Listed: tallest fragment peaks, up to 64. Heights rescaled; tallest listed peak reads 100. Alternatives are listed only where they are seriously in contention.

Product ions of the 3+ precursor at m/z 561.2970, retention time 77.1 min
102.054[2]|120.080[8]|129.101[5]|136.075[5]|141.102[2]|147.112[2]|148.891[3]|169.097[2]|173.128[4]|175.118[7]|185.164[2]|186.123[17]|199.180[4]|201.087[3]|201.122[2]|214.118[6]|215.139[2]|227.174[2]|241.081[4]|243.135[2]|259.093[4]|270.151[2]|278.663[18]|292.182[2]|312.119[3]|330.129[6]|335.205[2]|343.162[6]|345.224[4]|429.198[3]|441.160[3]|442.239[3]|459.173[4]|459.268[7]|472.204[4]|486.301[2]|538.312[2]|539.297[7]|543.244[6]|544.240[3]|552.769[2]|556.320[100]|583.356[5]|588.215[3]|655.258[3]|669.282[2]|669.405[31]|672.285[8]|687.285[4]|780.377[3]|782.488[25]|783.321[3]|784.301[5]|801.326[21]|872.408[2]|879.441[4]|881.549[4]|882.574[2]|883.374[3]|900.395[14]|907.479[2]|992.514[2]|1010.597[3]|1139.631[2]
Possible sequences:
- NVEEAEEVILPNGIR, probability 99%
Modified residues: none | Molecular formula: C72H120N20O26 | Calculated monoisotopic mass: 1680.8683 Da | Intensity explained: 81% | Bond coverage: 12 of 14 | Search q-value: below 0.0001 | Protein: peptidylprolyl isomerase (KIW84_070097, A0A9D4ZTX9) | Order not fixed by the main ion series: N1-V2, G13-I14
Annotated peaks: 102.05 imm(E), 175.12 y1, 186.12 a2, 199.18 IL-CO internal, 201.09 EA internal, 214.12 b2, 227.17 IL internal, 241.08 EE-H2O internal, 259.09 EE internal, 270.15 y5-NH3²⁺, 278.66 y5²⁺, 312.12 EEA-H2O internal, 330.13 EEA internal, 335.21 y6²⁺, 343.16 b3, 345.22 y3, 429.20 VEEA internal, 442.24 y4-NH3, 459.17 EEAE internal, 459.27 y4, 472.20 b4, 539.30 y5-NH3, 543.24 b5, 556.32 y5, 655.26 b6-NH3, 669.41 y6, 672.29 b6, 782.49 y7, 783.32 b7-H2O, 784.30 b7-NH3, 801.33 b7, 881.55 y8, 883.37 b8-NH3, 900.40 b8, 1010.60 y9, 1139.63 y10

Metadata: Organism(s): Lathyrus oleraceus. Sample conditions: material: chloroplast membrane fraction; extract: sucrose gradient membrane fraction, in-gel tryptic digest. The sample was digested using trypsin. Which instrument? Orbitrap Eclipse.